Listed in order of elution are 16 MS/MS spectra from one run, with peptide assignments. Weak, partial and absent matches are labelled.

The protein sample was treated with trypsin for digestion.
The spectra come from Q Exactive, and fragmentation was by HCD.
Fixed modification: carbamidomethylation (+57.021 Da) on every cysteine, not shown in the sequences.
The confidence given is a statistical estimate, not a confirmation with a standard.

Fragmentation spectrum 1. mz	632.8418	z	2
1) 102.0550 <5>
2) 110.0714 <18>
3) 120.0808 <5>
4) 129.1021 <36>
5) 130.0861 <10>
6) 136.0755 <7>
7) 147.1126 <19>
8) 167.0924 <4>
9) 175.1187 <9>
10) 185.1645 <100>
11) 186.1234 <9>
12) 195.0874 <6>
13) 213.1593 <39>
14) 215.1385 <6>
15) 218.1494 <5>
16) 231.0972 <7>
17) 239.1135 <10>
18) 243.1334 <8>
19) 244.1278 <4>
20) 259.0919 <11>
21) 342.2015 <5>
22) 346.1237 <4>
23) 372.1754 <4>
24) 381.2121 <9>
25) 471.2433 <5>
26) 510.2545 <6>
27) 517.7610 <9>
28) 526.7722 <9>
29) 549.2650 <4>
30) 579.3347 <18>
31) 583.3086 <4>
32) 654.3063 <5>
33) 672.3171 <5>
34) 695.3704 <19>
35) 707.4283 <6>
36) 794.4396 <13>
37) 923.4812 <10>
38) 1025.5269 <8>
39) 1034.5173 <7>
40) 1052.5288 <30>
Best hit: VIEEVGKEYAK - almost certain
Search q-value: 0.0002
Fragment annotation:
m/z 185.1645: a2
m/z 213.1593: b2
m/z 129.1021: y1-H2O
m/z 1052.5288: y9
m/z 147.1126: y1
m/z 695.3704: y6
m/z 794.4396: y7
m/z 259.0919: EE internal
m/z 130.0861: y1-NH3
m/z 923.4812: y8
m/z 186.1234: GK internal
m/z 517.7610: y9-H2O 2+
m/z 381.2121: y3
m/z 243.1334: IE internal
m/z 136.0755: imm. Y
m/z 1034.5173: y9-H2O
m/z 231.0972: EE-CO internal
m/z 215.1385: IE-CO internal
m/z 510.2545: y4
m/z 342.2015: b3
m/z 471.2433: b4
m/z 102.0550: imm. E
m/z 218.1494: y2
m/z 583.3086: y10 2+
m/z 372.1754: IEE internal

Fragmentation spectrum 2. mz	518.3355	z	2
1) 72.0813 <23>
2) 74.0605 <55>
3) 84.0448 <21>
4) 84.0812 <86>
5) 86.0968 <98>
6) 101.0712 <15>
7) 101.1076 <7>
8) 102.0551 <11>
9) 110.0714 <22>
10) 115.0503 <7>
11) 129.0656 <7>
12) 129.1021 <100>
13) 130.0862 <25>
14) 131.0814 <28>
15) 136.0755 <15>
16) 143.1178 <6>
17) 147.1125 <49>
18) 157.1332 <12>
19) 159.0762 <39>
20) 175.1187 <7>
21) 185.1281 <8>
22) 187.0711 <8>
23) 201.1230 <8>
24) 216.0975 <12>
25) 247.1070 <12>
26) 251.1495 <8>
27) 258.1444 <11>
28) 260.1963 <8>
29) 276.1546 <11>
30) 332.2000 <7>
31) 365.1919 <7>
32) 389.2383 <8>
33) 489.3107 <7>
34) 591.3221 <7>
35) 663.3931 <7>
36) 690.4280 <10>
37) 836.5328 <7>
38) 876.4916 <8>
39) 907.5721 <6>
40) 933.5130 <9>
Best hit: KAVLNHILK - almost certain
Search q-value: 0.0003
Fragment annotation:
m/z 129.1021: y1-H2O
m/z 86.0968: imm. L/I
m/z 84.0812: imm. K-NH3
m/z 147.1125: y1
m/z 130.0862: y1-NH3
m/z 72.0813: imm. V
m/z 110.0714: imm. H
m/z 260.1963: y2
m/z 332.2000: b6 2+
m/z 101.1076: a1
m/z 365.1919: LNH internal
m/z 836.5328: y7
m/z 663.3931: b6
m/z 907.5721: y8

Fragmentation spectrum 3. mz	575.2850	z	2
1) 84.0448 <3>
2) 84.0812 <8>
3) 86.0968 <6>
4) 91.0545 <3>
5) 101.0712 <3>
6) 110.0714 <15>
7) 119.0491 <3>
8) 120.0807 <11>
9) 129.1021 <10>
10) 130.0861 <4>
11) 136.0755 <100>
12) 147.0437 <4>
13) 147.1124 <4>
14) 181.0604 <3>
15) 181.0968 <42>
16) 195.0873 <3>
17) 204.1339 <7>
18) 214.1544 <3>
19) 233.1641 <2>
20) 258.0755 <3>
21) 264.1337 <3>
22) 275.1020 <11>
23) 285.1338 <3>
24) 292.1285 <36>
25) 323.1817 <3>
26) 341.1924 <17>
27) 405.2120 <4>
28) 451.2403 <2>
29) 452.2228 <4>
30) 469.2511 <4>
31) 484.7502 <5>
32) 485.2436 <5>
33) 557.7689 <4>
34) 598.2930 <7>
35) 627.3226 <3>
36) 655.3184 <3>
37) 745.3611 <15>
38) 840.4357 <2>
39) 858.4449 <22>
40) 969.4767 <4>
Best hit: YQLFEQHGK - almost certain
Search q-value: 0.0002
Fragment annotation:
m/z 136.0755: imm. Y
m/z 292.1285: b2
m/z 858.4449: y7
m/z 341.1924: y3
m/z 110.0714: imm. H
m/z 745.3611: y6
m/z 275.1020: b2-NH3
m/z 120.0807: imm. F
m/z 129.1021: y1-H2O
m/z 84.0812: imm. K-NH3
m/z 204.1339: y2
m/z 598.2930: y5
m/z 86.0968: imm. L/I
m/z 484.7502: y8-H2O 2+
m/z 485.2436: y8-NH3 2+
m/z 969.4767: y8-NH3
m/z 147.1124: y1
m/z 452.2228: y4-NH3
m/z 469.2511: y4
m/z 130.0861: y1-NH3
m/z 405.2120: b3
m/z 195.0873: HG internal
m/z 84.0448: imm. E-H2O
m/z 101.0712: imm. Q
m/z 323.1817: y3-H2O
m/z 264.1337: a2
m/z 451.2403: y4-H2O
m/z 840.4357: y7-H2O

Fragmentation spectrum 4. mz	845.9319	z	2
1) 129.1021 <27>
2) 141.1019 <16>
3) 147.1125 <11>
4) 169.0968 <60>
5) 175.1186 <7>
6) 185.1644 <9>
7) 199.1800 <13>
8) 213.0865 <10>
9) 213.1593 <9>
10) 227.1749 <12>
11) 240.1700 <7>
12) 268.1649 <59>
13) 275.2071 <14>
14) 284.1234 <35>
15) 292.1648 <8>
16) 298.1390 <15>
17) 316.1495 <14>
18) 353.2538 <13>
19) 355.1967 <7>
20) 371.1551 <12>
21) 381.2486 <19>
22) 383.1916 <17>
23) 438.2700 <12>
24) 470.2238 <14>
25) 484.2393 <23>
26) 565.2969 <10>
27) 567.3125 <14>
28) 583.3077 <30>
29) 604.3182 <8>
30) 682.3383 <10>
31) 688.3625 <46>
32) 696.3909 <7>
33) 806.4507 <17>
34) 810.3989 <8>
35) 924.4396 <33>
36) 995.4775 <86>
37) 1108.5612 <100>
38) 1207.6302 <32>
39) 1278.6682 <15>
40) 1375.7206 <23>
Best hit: LSDPAVIANQDEYKK - almost certain
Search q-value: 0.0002
Fragment annotation:
m/z 1108.5612: y9
m/z 995.4775: y8
m/z 169.0968: PA internal
m/z 268.1649: PAV internal
m/z 688.3625: y12 2+
m/z 284.1234: DPA internal
m/z 924.4396: y7
m/z 1207.6302: y10
m/z 583.3077: b6
m/z 129.1021: y1-H2O
m/z 1375.7206: y12
m/z 484.2393: b5
m/z 381.2486: PAVI internal
m/z 383.1916: DPAV internal
m/z 141.1019: PA-CO internal
m/z 298.1390: b3-H2O
m/z 1278.6682: y11
m/z 567.3125: y4
m/z 316.1495: b3
m/z 275.2071: y2
m/z 438.2700: y3
m/z 371.1551: SDPA internal
m/z 147.1125: y1
m/z 565.2969: b6-H2O
m/z 213.0865: DP internal
m/z 682.3383: y5
m/z 213.1593: VI internal
m/z 185.1644: VI-CO internal
m/z 292.1648: YK internal
m/z 604.3182: y10 2+
m/z 810.3989: y6
m/z 696.3909: b7

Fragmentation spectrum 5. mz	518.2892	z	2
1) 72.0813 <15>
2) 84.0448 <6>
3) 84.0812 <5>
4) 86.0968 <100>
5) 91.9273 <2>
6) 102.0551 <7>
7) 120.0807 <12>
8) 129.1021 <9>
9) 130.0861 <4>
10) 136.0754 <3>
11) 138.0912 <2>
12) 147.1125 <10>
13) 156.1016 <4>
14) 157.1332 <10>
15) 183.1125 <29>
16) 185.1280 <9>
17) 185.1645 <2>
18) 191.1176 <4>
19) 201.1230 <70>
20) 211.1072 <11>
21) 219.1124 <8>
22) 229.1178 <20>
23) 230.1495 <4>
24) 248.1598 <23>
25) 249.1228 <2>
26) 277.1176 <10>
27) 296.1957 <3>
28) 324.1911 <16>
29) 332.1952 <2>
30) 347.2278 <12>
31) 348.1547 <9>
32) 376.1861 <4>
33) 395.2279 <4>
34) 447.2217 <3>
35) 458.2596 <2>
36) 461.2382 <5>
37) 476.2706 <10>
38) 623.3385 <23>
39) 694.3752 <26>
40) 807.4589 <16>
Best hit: EVLAFEVTK - almost certain
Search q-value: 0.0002
Fragment annotation:
m/z 86.0968: imm. L/I
m/z 201.1230: a2
m/z 694.3752: y6
m/z 623.3385: y5
m/z 248.1598: y2
m/z 229.1178: b2
m/z 807.4589: y7
m/z 324.1911: b3-H2O
m/z 72.0813: imm. V
m/z 120.0807: imm. F
m/z 347.2278: y3
m/z 211.1072: b2-H2O
m/z 147.1125: y1
m/z 476.2706: y4
m/z 277.1176: FE internal
m/z 157.1332: LA-CO internal
m/z 348.1547: AFE internal
m/z 185.1280: LA internal
m/z 129.1021: y1-H2O
m/z 219.1124: AF internal
m/z 102.0551: a1
m/z 84.0448: imm. E-H2O
m/z 461.2382: LAFE internal
m/z 84.0812: imm. K-NH3
m/z 395.2279: b4-H2O
m/z 130.0861: y1-NH3
m/z 230.1495: y2-H2O
m/z 191.1176: AF-CO internal
m/z 376.1861: FEV internal
m/z 447.2217: AFEV internal
m/z 249.1228: FE-CO internal
m/z 458.2596: y4-H2O
m/z 332.1952: LAF internal

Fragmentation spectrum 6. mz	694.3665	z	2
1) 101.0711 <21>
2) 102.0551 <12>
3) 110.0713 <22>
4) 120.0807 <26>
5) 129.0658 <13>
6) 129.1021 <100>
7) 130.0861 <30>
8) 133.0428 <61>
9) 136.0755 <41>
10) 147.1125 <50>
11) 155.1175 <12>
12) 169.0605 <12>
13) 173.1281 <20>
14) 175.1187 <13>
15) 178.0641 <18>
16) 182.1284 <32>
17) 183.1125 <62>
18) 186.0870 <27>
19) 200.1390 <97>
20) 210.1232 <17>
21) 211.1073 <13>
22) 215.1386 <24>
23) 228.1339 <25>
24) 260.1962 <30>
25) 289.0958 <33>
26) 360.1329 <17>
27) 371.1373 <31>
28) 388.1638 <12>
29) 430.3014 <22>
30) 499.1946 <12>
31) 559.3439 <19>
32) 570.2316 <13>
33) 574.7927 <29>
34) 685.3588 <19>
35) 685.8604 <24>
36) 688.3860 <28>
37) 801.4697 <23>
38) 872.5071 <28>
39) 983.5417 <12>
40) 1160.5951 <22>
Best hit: QVCQAIEEGLLK - almost certain
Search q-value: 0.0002
Fragment annotation:
m/z 129.1021: y1-H2O
m/z 200.1390: a2
m/z 133.0428: imm. C(cam)
m/z 147.1125: y1
m/z 289.0958: CQ internal
m/z 371.1373: b3-NH3
m/z 130.0861: y1-NH3
m/z 260.1962: y2
m/z 872.5071: y8
m/z 688.3860: y6
m/z 228.1339: b2
m/z 685.8604: parent-H2O 2+ isotope
m/z 801.4697: y7
m/z 430.3014: y4
m/z 1160.5951: y10
m/z 101.0711: a1
m/z 559.3439: y5
m/z 685.3588: parent-H2O 2+
m/z 360.1329: CQA internal
m/z 210.1232: b2-H2O
m/z 570.2316: b5-NH3
m/z 211.1073: b2-NH3
m/z 388.1638: b3
m/z 102.0551: imm. E
m/z 983.5417: y9-NH3
m/z 499.1946: b4-NH3

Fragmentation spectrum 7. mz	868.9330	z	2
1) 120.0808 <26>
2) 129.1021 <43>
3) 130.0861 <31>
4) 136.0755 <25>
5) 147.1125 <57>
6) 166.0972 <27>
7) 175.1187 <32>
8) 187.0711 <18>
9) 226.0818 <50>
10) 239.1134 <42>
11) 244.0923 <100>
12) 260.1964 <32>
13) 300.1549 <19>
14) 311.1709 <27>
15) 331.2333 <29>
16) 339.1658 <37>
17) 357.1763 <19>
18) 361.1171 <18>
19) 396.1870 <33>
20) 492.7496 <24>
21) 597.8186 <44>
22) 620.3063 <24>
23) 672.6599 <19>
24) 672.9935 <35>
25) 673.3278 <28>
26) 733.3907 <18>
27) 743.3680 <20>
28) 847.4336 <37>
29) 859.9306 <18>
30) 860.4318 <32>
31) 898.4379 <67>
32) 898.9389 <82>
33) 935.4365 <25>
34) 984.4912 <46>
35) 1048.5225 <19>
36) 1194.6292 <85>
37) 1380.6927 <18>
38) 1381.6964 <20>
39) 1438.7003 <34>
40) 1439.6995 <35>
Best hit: ENLGEPLHNICEALK - almost certain
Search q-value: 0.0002
Fragment annotation:
m/z 244.0923: b2
m/z 1194.6292: y10
m/z 147.1125: y1
m/z 226.0818: b2-H2O
m/z 984.4912: y8
m/z 597.8186: y10 2+
m/z 129.1021: y1-H2O
m/z 339.1658: b3-H2O
m/z 847.4336: y7
m/z 396.1870: b4-H2O
m/z 260.1964: y2
m/z 860.4318: parent-H2O 2+ isotope
m/z 130.0861: y1-NH3
m/z 331.2333: y3
m/z 492.7496: y8 2+
m/z 620.3063: y5
m/z 1381.6964: y12 isotope
m/z 300.1549: LGE internal
m/z 357.1763: b3
m/z 733.3907: y6
m/z 1380.6927: y12
m/z 361.1171: CEA internal
m/z 187.0711: GE internal
m/z 859.9306: parent-H2O 2+

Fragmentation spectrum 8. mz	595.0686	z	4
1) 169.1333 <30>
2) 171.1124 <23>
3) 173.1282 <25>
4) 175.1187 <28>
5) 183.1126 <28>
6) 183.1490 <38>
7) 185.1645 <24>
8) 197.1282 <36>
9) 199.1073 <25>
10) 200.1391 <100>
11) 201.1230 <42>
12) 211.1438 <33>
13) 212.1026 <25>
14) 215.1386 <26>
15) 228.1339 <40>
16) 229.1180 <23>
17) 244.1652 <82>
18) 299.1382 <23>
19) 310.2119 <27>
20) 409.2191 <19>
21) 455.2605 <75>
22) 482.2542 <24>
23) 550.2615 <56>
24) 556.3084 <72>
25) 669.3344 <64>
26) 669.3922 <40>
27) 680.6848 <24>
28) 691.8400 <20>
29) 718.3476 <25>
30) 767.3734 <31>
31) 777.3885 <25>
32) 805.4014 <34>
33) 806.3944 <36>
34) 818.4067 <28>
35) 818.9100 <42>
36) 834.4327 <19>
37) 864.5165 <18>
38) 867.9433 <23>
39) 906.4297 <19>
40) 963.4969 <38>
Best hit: NIKDWDDLARPGVEVITPNPK - highly likely
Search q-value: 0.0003
Fragment annotation:
m/z 200.1391: a2
m/z 244.1652: y2
m/z 455.2605: y4
m/z 556.3084: y5
m/z 228.1339: b2
m/z 669.3922: y6
m/z 805.4014: b14 2+

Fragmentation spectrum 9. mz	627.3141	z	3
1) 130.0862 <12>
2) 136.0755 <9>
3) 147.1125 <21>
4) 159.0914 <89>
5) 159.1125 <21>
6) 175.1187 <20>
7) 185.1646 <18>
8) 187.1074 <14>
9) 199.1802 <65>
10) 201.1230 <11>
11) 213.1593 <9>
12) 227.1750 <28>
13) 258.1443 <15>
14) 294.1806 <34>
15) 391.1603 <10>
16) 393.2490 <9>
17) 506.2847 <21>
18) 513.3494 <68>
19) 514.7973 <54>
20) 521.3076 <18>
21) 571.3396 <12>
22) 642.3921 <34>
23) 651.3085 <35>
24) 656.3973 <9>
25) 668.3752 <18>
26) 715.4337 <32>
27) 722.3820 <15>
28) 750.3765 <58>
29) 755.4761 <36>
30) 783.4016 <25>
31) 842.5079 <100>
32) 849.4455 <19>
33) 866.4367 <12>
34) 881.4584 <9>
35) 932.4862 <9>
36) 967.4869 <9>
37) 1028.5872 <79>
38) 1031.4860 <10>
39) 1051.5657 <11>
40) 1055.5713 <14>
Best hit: VIEHGDVVTM(ox)DFGAVFK - almost certain
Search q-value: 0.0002
Fragment annotation:
m/z 750.3765: b7
m/z 651.3085: b6
m/z 294.1806: y2
m/z 783.4016: y7
m/z 147.1125: y1
m/z 849.4455: b8
m/z 668.3752: y6
m/z 521.3076: y5
m/z 185.1646: a2
m/z 722.3820: a7
m/z 130.0862: y1-NH3
m/z 866.4367: y8-CH4SO
m/z 1031.4860: y9
m/z 391.1603: DFGA internal
m/z 393.2490: y3
m/z 932.4862: b9-H2O
m/z 967.4869: y9-CH4SO
m/z 213.1593: b2

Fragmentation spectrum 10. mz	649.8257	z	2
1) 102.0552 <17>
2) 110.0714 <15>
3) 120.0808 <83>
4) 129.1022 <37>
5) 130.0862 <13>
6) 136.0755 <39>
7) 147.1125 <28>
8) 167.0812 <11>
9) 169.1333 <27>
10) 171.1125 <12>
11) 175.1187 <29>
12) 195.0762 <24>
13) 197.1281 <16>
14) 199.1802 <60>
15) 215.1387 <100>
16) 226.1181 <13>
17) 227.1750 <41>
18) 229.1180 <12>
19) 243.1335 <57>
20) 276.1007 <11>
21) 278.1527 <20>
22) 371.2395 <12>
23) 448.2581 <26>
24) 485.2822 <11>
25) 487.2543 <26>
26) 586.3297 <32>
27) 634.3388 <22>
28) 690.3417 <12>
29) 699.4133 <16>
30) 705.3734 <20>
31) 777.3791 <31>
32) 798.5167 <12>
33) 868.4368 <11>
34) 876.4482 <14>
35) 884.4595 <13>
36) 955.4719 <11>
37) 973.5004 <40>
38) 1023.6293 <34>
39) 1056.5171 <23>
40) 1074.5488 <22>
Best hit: IETSYAWGLMK - almost certain
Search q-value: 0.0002
Fragment annotation:
m/z 215.1387: a2
m/z 243.1335: b2
m/z 136.0755: imm. Y
m/z 129.1022: y1-H2O
m/z 147.1125: y1
m/z 448.2581: y4
m/z 1056.5171: y9
m/z 634.3388: y5
m/z 278.1527: y2
m/z 705.3734: y6
m/z 102.0552: imm. E
m/z 130.0862: y1-NH3
m/z 868.4368: y7
m/z 955.4719: y8

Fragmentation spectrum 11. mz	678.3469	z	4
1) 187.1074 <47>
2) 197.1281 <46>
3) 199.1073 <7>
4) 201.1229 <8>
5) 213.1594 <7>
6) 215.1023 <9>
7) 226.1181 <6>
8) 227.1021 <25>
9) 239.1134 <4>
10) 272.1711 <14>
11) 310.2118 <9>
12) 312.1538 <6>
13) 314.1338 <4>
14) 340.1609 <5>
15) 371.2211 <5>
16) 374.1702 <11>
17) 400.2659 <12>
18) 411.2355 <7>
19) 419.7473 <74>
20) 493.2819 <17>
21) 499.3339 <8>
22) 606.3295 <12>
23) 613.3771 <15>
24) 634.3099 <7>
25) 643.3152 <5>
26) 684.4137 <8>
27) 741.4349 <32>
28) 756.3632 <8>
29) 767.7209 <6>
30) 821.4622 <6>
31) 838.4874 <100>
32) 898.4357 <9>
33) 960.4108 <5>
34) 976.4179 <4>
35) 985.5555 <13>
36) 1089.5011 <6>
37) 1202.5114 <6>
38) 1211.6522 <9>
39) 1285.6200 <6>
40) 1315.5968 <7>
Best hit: DVPVIGFLAHM(ox)DTSPEFPGANVKPR - highly likely
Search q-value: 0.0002
Fragment annotation:
m/z 838.4874: y8
m/z 419.7473: y8 2+
m/z 187.1074: a2
m/z 197.1281: VP internal
m/z 741.4349: y7
m/z 227.1021: PE internal
m/z 493.2819: y9 2+
m/z 613.3771: y5
m/z 272.1711: y2
m/z 985.5555: y9
m/z 400.2659: y3
m/z 606.3295: y11 2+
m/z 374.1702: PEF internal
m/z 1211.6522: y11
m/z 310.2118: PVI internal
m/z 215.1023: b2
m/z 684.4137: y6
m/z 499.3339: y4
m/z 199.1073: PE-CO internal
m/z 411.2355: y8-NH3 2+
m/z 213.1594: VI internal
m/z 821.4622: y8-NH3
m/z 312.1538: b3
m/z 226.1181: PGA internal
m/z 371.2211: y7 2+
m/z 340.1609: PGAN internal
m/z 314.1338: SPE internal

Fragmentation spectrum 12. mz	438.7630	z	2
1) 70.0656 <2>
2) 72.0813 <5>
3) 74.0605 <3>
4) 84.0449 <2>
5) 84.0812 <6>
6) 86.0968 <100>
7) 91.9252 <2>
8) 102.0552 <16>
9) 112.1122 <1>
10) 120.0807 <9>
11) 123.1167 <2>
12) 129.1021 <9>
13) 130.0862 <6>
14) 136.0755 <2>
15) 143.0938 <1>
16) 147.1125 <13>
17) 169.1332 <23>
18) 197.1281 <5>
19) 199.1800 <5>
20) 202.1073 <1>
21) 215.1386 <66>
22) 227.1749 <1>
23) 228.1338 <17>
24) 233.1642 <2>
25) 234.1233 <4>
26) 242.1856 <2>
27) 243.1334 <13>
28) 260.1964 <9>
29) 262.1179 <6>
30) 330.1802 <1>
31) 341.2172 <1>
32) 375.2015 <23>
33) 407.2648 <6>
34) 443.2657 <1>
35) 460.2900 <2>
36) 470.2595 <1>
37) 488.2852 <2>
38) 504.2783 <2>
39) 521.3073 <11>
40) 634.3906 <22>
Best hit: EILNFLK - almost certain
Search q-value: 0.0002
Fragment annotation:
m/z 86.0968: imm. L/I
m/z 215.1386: a2
m/z 375.2015: LNF internal
m/z 634.3906: y5
m/z 228.1338: LN internal
m/z 102.0552: a1
m/z 147.1125: y1
m/z 243.1334: b2
m/z 521.3073: y4
m/z 129.1021: y1-H2O
m/z 260.1964: y2
m/z 120.0807: imm. F
m/z 130.0862: y1-NH3
m/z 262.1179: NF internal
m/z 407.2648: y3
m/z 84.0812: imm. K-NH3
m/z 199.1800: IL-CO internal
m/z 234.1233: NF-CO internal
m/z 504.2783: y4-NH3
m/z 488.2852: ILNF internal
m/z 242.1856: y2-H2O
m/z 84.0449: imm. E-H2O
m/z 470.2595: b4
m/z 227.1749: IL internal
m/z 341.2172: ILN internal

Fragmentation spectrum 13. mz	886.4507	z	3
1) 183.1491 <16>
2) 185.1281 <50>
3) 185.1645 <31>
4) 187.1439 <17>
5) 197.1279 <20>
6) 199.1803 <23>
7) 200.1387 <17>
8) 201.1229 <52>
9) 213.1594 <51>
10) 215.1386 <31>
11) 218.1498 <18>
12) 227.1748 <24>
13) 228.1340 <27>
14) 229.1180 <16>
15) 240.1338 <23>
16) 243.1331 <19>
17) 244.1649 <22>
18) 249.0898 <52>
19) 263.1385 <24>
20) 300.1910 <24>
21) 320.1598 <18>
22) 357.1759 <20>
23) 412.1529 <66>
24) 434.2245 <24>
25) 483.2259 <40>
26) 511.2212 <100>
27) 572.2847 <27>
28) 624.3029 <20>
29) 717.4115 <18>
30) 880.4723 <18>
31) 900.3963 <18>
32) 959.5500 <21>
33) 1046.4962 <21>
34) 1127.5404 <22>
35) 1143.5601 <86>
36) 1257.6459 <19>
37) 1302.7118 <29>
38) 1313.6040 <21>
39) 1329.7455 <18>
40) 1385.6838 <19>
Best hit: IAVSLGDCETLIELPAAMTHAGYPK - about even
Fragment annotation:
m/z 1143.5601: y11
m/z 185.1281: b2
m/z 572.2847: y11 2+
m/z 244.1649: y2
m/z 1385.6838: y13

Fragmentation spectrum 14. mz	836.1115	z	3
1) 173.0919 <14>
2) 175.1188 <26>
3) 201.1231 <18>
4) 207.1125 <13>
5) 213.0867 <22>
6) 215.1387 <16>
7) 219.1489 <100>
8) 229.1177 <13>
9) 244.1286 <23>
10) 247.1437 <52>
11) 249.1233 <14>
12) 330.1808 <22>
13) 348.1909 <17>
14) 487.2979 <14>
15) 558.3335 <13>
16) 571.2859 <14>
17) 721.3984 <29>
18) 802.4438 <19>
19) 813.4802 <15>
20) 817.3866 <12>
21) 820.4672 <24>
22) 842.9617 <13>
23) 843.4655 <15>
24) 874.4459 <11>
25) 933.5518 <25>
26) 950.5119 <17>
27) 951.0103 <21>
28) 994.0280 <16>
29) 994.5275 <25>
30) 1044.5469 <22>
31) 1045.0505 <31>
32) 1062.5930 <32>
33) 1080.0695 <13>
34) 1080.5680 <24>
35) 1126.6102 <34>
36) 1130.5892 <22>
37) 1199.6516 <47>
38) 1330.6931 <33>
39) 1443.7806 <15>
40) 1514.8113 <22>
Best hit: VFTATSSQGLALMHEIVYAAAGLR - almost certain
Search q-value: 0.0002
Fragment annotation:
m/z 219.1489: a2
m/z 247.1437: b2
m/z 1199.6516: y11
m/z 1330.6931: y12
m/z 1062.5930: y10
m/z 1045.0505: y20 2+ isotope
m/z 721.3984: y7
m/z 175.1188: y1
m/z 994.5275: y19 2+ isotope
m/z 933.5518: y9
m/z 820.4672: y8
m/z 1080.5680: y21 2+ isotope
m/z 1514.8113: y14
m/z 1130.5892: y22 2+
m/z 330.1808: b3-H2O
m/z 1044.5469: y20 2+
m/z 951.0103: y18 2+ isotope
m/z 950.5119: y18 2+
m/z 348.1909: b3
m/z 994.0280: y19 2+
m/z 1443.7806: y13
m/z 843.4655: y16 2+ isotope
m/z 249.1233: FT internal
m/z 173.0919: TA internal
m/z 487.2979: y5
m/z 558.3335: y6
m/z 1080.0695: y21 2+
m/z 842.9617: y16 2+

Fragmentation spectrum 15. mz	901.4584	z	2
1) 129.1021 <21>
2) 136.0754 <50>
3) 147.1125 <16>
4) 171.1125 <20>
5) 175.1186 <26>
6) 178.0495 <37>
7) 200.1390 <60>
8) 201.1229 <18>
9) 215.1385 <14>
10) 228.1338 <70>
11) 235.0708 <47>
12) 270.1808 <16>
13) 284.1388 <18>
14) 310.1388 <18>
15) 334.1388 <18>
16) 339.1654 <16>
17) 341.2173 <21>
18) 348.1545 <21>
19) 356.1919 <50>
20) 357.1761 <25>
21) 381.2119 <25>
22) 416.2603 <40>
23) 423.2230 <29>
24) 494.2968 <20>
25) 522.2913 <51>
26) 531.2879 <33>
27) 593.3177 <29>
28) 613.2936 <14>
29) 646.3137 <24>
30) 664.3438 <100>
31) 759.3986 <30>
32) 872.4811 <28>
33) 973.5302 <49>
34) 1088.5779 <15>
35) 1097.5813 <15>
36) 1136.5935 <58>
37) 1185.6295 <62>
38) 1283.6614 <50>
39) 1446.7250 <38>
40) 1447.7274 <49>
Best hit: NLQYFYTLIDDAVAR - almost certain
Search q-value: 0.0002
Fragment annotation:
m/z 228.1338: b2
m/z 200.1390: a2
m/z 1136.5935: y10
m/z 356.1919: b3
m/z 136.0754: imm. Y
m/z 1283.6614: y11
m/z 1447.7274: y12 isotope
m/z 973.5302: y9
m/z 416.2603: y4
m/z 1446.7250: y12
m/z 531.2879: y5
m/z 759.3986: y7
m/z 872.4811: y8
m/z 175.1186: y1
m/z 357.1761: DAVA internal
m/z 646.3137: y6
m/z 171.1125: AV internal
m/z 339.1654: b3-NH3
m/z 215.1385: TL internal

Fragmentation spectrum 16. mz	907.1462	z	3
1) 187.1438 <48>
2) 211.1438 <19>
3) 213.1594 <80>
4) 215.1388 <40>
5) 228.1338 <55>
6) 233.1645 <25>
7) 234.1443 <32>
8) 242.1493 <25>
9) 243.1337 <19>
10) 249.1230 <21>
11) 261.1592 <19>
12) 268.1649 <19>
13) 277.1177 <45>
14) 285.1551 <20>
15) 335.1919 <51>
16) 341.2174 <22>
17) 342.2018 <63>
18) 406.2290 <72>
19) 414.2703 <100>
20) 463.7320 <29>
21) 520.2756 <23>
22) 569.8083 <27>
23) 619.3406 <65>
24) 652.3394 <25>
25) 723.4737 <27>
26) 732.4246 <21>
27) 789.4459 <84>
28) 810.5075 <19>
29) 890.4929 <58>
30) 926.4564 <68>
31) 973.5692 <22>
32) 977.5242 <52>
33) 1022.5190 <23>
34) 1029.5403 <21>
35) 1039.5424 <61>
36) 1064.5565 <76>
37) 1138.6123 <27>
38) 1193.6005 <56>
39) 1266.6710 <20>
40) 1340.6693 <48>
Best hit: VLEVDGQNALVQLFESSTGINVATSK - almost certain
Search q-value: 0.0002
Fragment annotation:
m/z 789.4459: y8
m/z 213.1594: b2
m/z 1064.5565: y11
m/z 406.2290: y4
m/z 926.4564: b9
m/z 619.3406: y6
m/z 342.2018: b3
m/z 1039.5424: b10
m/z 890.4929: y9
m/z 1193.6005: y12
m/z 228.1338: VQ internal
m/z 977.5242: y10
m/z 335.1919: y3
m/z 1340.6693: y13
m/z 277.1177: FE internal
m/z 215.1388: LE-CO internal
m/z 234.1443: y2
m/z 1138.6123: b11
m/z 233.1645: LF-CO internal
m/z 242.1493: QL internal
m/z 1022.5190: b10-NH3
m/z 341.2174: LVQ internal
m/z 732.4246: y7
m/z 249.1230: FE-CO internal
m/z 1266.6710: b12
m/z 285.1551: GIN internal
m/z 261.1592: LF internal
m/z 243.1337: LE internal